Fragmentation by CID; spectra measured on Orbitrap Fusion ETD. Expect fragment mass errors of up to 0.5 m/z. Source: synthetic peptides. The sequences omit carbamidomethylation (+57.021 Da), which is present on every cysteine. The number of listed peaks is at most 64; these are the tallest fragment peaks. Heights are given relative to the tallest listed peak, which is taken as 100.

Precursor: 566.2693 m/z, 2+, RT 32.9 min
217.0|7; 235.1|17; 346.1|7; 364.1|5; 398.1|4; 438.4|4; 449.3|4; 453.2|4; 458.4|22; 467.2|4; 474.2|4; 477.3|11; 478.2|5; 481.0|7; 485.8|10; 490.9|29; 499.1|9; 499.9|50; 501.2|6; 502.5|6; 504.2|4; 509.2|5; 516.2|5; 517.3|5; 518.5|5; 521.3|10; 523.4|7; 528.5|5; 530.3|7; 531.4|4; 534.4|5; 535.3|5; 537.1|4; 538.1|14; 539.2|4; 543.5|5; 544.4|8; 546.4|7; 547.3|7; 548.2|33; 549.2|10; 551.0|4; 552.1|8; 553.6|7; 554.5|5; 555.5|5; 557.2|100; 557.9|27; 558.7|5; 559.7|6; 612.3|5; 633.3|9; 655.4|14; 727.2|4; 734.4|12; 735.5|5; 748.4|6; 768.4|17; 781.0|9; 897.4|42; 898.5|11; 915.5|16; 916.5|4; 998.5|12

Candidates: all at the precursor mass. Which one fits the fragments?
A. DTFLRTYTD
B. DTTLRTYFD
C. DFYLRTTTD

DTFLRTYTD (A). Matched b and y ions: 17 for A, 6 for B and 7 for C.

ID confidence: 99%
Annotated peaks: y(2) 235.1, y(3) 398.1, y(4) 499.1, y(5) 655.4, y(6) 768.4, y(7) 915.5, y(7) 2+ 458.4, b(3) 364.1, b(4) 477.3, b(5) 633.3, b(6) 734.4, b(7) 897.4, b(8) 998.5, b(3)-H2O 346.1, b(8) 2+ or y(8)-H2O 2+ 499.9, prec-H2O 2+ 557.2, b(6) isotope 735.5, y(7) isotope 916.5